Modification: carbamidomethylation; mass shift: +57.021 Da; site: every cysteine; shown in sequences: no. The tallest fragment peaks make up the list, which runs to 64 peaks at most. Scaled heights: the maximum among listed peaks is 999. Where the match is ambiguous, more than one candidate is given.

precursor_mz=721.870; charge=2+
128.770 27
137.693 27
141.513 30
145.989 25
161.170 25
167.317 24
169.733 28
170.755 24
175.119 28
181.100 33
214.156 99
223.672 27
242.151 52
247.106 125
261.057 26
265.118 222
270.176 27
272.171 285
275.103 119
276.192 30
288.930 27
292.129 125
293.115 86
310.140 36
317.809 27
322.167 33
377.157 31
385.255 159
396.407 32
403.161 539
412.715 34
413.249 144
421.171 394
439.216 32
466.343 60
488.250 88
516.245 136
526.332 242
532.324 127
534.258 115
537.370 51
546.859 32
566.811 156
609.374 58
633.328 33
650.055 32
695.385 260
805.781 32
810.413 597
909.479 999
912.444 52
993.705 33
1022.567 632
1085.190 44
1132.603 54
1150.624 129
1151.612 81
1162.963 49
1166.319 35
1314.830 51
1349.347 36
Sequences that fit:
1) EYQIVDYFLPR (very high)
Mods: none
Molecular formula: C69H99N15O19
Intensity explained: 74%
Backbone bonds with an ion: 9 of 10
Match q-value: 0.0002
From protein: Small ribosomal subunit protein uS5 (rps2, O74892)
Location: 64-74
Organism: Schizosaccharomyces pombe
Order taken from the database: E1-Y2
Annotation:
m/z 175.119: y1+
m/z 214.156: internal QI-CO
m/z 242.151: internal QI
m/z 265.118: a2+
m/z 272.171: y2+
m/z 275.103: b2-H2O+
m/z 292.129: internal YQ
m/z 293.115: b2+
m/z 385.255: y3+
m/z 403.161: b3-H2O+
m/z 421.171: b3+
m/z 516.245: b4-H2O+
m/z 532.324: y4+
m/z 534.258: b4+
m/z 566.811: y9-H2O++
m/z 633.328: b5+
m/z 695.385: y5+
m/z 810.413: y6+
m/z 909.479: y7+
m/z 1022.567: y8+
m/z 1150.624: y9+

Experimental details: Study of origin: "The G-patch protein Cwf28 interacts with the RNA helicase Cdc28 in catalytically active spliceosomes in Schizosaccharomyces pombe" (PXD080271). The sample derives from Schizosaccharomyces pombe. The proteins underwent trypsin digestion. The instrument in this experiment was LTQ Orbitrap Elite; ions were fragmented by HCD.